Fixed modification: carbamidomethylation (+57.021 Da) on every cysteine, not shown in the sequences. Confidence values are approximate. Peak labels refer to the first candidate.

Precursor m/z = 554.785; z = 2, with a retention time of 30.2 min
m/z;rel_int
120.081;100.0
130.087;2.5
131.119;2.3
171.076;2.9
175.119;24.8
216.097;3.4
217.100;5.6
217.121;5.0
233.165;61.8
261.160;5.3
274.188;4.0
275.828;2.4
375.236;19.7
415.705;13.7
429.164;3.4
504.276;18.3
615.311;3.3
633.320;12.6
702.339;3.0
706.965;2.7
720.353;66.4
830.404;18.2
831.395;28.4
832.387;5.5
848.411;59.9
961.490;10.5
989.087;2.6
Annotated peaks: imm(F) = 120.081, y1 = 175.119, int. QS = 216.097, a2 = 233.165, b2 = 261.160, y2 = 274.188, y3 = 375.236, y7-H2O++ = 415.705, y4 = 504.276, y5-H2O = 615.311, y5 = 633.320, y6-H2O = 702.339, y6 = 720.353, y7-H2O = 830.404, y7-NH3 = 831.395, y7 = 848.411, y8 = 961.490
Top candidate: FLQSEETVR
Match confidence: 0.99
Modified residues: none | Chemical formula: C48H77N13O17 | Calculated mass: 1107.5560 Da | Share of listed intensity explained: 93% | Backbone bonds with an ion: 8 of 8 | Protein match: Seminal vesicle secretory protein 4 (Svs4, P18419) | Residues: 28-36 | Species: Mus musculus | Order not shown by the fragments: none

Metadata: organism=Mus musculus. Sample details: material: prostate; treatment: untreated; time: 8 weeks. Digestion: trypsin. Which instrument and fragmentation? Q Exactive and HCD.